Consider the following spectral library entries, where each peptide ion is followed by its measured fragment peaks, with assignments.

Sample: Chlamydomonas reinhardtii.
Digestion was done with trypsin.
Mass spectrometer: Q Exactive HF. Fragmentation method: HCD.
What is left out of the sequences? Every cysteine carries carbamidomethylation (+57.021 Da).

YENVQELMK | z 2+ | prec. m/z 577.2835
101.071, 27 imm(Q)
102.055, 31 imm(E)
104.053, 25 imm(M)
110.072, 51
119.050, 65
129.102, 66 y1-18
130.086, 62 y1-17
136.076, 999 imm(Y)
147.044, 24
147.101, 106
147.113, 98 y1
159.092, 256
169.097, 23
169.134, 31
171.076, 23
175.119, 89
185.165, 61
186.123, 48 internal-NV-28
187.087, 39
187.108, 23
193.107, 25
197.128, 27
201.123, 25
202.086, 76
214.119, 25 internal-NV
217.082, 24
226.083, 22
228.134, 24 internal-VQ
230.114, 27 internal-QE-28
239.095, 56
258.106, 59 internal-QE
265.118, 394 a2
278.153, 60 y2
285.009, 49
293.113, 145 b2
299.062, 51
325.150, 26
328.187, 26
331.141, 47
342.177, 30 internal-NVQ
352.197, 36
355.070, 96
369.224, 80
371.194, 42 internal-QEL
391.237, 71 y3
407.157, 64 b3
432.219, 22
440.261, 29
470.254, 26
471.217, 66 internal-ENVQ
520.282, 51 y4
554.303, 68
560.312, 25
584.304, 26
631.316, 52 y5-17
648.339, 67 y5
667.387, 51
727.353, 26
747.403, 35 y6
754.422, 125
774.447, 22
825.456, 136
861.452, 146 y7
990.495, 63 y8
Reliability: very strong, 99%